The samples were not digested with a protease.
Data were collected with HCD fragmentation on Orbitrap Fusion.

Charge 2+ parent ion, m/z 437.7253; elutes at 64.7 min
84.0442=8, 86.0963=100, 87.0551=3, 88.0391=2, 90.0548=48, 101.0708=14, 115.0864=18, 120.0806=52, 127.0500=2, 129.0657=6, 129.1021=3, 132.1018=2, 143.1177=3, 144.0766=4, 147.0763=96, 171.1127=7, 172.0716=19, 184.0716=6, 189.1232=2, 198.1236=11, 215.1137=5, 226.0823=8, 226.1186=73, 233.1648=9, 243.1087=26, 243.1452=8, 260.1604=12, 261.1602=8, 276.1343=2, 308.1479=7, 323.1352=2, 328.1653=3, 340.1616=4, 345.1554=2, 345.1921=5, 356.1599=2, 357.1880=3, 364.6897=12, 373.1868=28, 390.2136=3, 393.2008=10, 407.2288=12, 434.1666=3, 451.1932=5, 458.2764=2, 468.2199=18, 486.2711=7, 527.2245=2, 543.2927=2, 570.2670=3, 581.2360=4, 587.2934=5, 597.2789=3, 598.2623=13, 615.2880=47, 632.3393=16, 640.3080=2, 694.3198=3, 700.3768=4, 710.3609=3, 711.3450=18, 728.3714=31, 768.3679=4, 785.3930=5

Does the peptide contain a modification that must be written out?
The answer is no.

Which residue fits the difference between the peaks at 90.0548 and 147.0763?
Gap of 57.0215 observed, consistent with residue mass 57.0215 for glycine (G).

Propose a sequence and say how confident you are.
NGAPQFLGA
Conf.: 0.99

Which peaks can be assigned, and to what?
86.0963	imm. L/I
147.0763	y2
226.1186	int PQ
120.0806	imm. F
90.0548	y1
615.2880	b6
728.3714	b7
373.1868	int PQF
243.1087	b3
172.0716	b2
711.3450	b7-NH3
468.2199	b5
632.3393	y6
101.0708	imm. Q
598.2623	b6-NH3
260.1604	y3
407.2288	y4
198.1236	int PQ-CO
233.1648	int FL-CO
226.0823	b3-NH3
84.0442	imm. Q-NH3
261.1602	int FL
171.1127	int LG
486.2711	int PQFL
129.0657	y2-H2O
215.1137	a3
587.2934	a6
451.1932	b5-NH3
785.3930	b8
768.3679	b8-NH3
340.1616	b4
144.0766	a2
700.3768	a7
710.3609	b7-H2O
87.0551	a1
597.2789	b6-H2O
143.1177	int LG-CO
276.1343	int QF
323.1352	b4-NH3
543.2927	int PQFLG

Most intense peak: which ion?
m/z 86.0963 is due to imm. L/I, that is, the immonium ion of leucine or isoleucine.

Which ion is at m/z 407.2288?
mz=407.2288; ion=y4; description=the last 4 residues (FLGA), charge 1+